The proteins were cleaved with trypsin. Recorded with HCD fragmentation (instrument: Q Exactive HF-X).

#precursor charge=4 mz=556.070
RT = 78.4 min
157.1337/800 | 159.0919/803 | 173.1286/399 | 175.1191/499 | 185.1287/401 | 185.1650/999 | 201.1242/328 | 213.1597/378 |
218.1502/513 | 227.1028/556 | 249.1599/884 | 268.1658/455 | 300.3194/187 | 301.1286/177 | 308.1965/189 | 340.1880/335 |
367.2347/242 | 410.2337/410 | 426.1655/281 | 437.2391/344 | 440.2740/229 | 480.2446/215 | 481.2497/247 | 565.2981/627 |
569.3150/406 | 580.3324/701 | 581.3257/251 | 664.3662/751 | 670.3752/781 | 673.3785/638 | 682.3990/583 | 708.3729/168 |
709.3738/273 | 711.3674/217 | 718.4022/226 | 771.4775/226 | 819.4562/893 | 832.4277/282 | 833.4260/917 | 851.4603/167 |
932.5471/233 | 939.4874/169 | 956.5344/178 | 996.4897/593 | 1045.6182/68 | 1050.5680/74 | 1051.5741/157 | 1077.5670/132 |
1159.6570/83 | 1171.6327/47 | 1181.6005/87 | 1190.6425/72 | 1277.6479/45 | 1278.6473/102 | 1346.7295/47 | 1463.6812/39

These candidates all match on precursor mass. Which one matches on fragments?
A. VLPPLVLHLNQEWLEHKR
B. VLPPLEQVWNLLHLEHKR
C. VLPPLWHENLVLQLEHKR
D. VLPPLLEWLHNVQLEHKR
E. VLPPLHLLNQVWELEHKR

Final answer: B, VLPPLEQVWNLLHLEHKR. Matched b and y ions stand at 8 for A, 15 for B, 8 for C, 8 for D and 8 for E.

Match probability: 99%
Labelled peaks: 175.12 [y(1)], 440.27 [y(3)], 569.32 [y(4)], 682.40 [y(5)], 819.46 [y(6)], 410.23 [y(6)^2+], 932.55 [y(7)], 1045.62 [y(8)], 1159.66 [y(9)], 580.33 [y(9)^2+], 673.38 [y(10)^2+], 851.46 [y(13)^2+], 956.53 [y(15)^2+], 670.38 [y(16)^3+], 213.16 [b(2)], 664.37 [y(10)-18^2+], 185.17 [a(2)], 301.13 [int WN], 308.20 [int LPP], 340.19 [int PLE], 437.24 [int PPLE], 565.30 [int PPLEQ], 159.09 [imm(W)]